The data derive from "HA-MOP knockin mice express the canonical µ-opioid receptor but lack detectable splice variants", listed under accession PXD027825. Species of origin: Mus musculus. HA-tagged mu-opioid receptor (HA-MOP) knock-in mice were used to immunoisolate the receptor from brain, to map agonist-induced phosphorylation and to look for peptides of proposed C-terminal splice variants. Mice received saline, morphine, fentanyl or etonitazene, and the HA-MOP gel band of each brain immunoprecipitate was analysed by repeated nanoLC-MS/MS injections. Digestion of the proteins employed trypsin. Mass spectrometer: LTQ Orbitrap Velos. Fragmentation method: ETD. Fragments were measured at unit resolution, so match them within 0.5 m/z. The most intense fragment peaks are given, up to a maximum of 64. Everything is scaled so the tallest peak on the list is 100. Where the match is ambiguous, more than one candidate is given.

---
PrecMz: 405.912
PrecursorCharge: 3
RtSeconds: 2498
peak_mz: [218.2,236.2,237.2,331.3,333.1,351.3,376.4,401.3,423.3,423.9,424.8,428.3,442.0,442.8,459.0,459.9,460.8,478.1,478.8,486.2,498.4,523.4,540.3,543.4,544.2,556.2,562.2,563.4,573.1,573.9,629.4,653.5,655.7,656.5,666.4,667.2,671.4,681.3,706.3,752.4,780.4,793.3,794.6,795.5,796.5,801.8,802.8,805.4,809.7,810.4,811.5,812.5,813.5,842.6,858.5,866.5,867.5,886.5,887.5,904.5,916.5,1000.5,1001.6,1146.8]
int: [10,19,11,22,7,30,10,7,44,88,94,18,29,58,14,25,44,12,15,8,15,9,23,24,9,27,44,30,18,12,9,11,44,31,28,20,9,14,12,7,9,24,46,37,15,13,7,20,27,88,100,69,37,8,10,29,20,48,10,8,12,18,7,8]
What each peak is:
mz,ion
218.2,z2
331.3,z3
351.3,c3
562.2,c6
655.7,z6
809.7,z8
866.5,z9
886.5,c9
Candidate peptides: {"HVPGPGKPVLSK": "strong"}
Mods: none; Molecular formula: C56H94N16O14; Cleavages seen: 5 of 11; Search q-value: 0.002; From protein: APC membrane recruitment protein 2 (Amer2, Q8CCJ4); Measured neutral mass: 1214.714 Da; Order taken from the database: H1-P3, P5-G6, K7-V9, S11-K12